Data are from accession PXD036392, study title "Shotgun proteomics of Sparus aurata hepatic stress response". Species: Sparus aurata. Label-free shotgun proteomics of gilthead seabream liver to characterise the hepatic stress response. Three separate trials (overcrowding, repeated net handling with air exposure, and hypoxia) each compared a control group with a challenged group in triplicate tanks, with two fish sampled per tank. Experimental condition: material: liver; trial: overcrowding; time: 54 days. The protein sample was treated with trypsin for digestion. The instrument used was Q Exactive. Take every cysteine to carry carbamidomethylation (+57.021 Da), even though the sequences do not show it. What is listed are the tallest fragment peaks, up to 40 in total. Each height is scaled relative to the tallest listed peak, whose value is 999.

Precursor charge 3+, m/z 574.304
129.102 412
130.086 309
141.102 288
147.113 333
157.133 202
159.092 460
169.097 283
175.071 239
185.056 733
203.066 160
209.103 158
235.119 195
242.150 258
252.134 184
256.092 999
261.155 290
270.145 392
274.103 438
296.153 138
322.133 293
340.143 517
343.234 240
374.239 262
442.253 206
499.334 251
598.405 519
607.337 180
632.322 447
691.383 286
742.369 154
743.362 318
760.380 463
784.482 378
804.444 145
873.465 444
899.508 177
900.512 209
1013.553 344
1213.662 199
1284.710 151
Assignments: y1 +K at 147.11, y3 +PV at 343.23, y4 +R at 499.33, y5 +V at 598.41, y6 +W at 784.48, y7 +D at 899.51, y8 +N at 1013.55, y10 +TV at 1213.66, y10 2+ at 607.34, y11 +A at 1284.71, y12 2+ +P at 691.38, b3 +MAH at 340.14, y1-H2O at 129.10, y1-NH3 at 130.09, b3-H2O at 322.13, PAT-H2O internal at 252.13, PAT internal at 270.15, WVR internal at 442.25, immonium W at 159.09
First choice: MAHPATVNDWVRPVK
Reliability: 0.99
Molecular formula: C77H121N23O20S; Cleavages seen: 10 of 14; Source protein: trypsin (LOC115566650, A0A671WIX1); Order not shown by the fragments: M1-H3, T6-V7, P13-V14